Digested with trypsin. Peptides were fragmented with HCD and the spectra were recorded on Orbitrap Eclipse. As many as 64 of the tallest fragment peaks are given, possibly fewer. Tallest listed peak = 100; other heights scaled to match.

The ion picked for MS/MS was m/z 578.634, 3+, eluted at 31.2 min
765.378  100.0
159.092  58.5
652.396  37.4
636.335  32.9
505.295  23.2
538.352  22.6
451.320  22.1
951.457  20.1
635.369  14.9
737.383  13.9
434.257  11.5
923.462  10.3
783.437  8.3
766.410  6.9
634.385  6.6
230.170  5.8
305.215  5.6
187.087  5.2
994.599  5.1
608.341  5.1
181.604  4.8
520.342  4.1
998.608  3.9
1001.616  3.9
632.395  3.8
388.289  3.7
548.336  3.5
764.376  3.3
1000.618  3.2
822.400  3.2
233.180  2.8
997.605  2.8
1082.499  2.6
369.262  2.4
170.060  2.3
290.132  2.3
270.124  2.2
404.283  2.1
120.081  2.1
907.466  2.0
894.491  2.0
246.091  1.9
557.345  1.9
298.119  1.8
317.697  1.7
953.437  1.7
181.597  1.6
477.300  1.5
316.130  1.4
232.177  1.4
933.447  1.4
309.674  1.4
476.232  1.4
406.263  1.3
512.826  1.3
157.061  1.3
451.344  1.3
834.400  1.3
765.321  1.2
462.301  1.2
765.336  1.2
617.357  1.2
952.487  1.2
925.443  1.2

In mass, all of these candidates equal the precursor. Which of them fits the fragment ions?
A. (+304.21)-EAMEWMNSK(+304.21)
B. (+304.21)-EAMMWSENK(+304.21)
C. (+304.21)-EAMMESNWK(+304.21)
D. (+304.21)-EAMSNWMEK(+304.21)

It is A, (+304.21)-EAMEWMNSK(+304.21). Count the b and y ions that match: 10 for A, 5 for B, 4 for C and 4 for D.

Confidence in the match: confident
Peak labels:
- b4, 765.378
- imm W, 159.092
- y3, 652.396
- b3, 636.335
- b2, 505.295
- y2, 538.352
- y1, 451.320
- b5, 951.457
- y3-NH3, 635.369
- a4, 737.383
- b1, 434.257
- a5, 923.462
- y4, 783.437
- y4-NH3, 766.410
- y3-H2O, 634.385
- whole tag, 305.215
- a3, 608.341
- y2-H2O, 520.342
- b6, 1082.499
- int(MN), 246.091
- int(EW-H2O), 298.119
- y3-H2O²⁺, 317.697
- a2, 477.300
- int(EW), 316.130
- b5-H2O, 933.447
- a1, 406.263
- y5-NH3, 952.487